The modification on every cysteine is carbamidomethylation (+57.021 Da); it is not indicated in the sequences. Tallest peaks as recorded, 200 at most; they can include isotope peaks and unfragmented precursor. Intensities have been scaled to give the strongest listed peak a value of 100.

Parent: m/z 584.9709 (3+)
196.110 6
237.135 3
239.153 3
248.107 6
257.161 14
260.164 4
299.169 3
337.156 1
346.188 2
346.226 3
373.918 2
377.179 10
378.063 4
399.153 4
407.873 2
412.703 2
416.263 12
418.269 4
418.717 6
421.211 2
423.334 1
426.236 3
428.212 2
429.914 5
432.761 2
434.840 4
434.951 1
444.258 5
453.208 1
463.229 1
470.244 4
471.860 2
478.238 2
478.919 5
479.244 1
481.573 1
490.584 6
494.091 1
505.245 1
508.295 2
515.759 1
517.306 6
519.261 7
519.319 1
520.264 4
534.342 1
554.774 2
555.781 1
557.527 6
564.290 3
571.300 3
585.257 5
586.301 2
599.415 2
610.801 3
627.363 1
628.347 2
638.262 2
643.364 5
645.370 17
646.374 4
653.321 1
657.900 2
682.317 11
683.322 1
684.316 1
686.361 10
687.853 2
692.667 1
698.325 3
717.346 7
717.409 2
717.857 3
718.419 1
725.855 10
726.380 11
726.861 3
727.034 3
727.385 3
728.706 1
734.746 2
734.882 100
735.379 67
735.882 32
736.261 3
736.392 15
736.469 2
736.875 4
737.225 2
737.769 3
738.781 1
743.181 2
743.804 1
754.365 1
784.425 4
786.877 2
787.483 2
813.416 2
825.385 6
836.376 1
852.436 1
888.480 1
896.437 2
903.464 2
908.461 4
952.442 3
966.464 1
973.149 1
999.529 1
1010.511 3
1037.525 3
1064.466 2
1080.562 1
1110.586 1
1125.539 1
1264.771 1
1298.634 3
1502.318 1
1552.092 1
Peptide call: AGGVPSREPDAAQTAGLR
Assignment confidence: 90%
Chemical formula: C72H121N25O26
Precursor error: -0.3 ppm
Bond coverage: 9 of 17
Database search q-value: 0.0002
Residues the ladder does not order: A1-G3, S6-E8, P9-D10, A15-R18
Marked peaks: 416.263 = y4; 517.306 = y5; 519.261 = b11++; 554.774 = b12++; 627.363 = y6-H2O; 628.347 = y6-NH3; 645.370 = y6; 646.374 = y6 13C; 682.317 = int. PSREPD; 683.322 = int. PSREPD 13C; 686.361 = y13++; 726.380 = y14-NH3++; 734.882 = y14++; 735.379 = y14++ 13C; 735.882 = y14++ 13C2; 784.425 = y15++; 966.464 = b10; 999.529 = y10; 1037.525 = b11

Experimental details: Derived from Ovis aries. Proteins were digested with trypsin. The spectra were recorded on timsTOF Pro.